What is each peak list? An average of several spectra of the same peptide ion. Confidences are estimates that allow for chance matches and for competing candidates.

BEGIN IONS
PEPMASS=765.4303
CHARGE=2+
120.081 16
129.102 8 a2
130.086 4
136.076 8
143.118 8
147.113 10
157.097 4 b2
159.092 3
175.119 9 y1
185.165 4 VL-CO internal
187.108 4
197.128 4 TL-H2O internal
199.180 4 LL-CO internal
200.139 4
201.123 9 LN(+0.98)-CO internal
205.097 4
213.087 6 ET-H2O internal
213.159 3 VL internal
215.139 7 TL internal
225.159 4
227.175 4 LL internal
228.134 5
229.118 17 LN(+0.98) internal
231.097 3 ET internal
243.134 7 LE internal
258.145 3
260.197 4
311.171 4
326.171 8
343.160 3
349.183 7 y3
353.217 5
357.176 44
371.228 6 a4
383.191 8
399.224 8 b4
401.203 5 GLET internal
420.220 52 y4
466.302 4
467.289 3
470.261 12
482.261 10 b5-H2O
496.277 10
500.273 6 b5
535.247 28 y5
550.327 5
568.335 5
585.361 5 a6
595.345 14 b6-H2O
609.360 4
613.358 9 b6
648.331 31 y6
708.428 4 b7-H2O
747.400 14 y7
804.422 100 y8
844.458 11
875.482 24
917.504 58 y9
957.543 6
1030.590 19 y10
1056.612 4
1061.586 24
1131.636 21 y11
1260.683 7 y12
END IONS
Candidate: VGLETLLGVLN(+0.98)ASSR (99%)
Modifications: deamidation on N11
Chemical formula: C66H116N18O23
Calculated mass: 1528.8461 Da
Explained intensity: 65%
Taxon: Escherichia coli
Order taken from the database: V1-G2

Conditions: The sample was prepared from Escherichia coli. Fragmentation by HCD.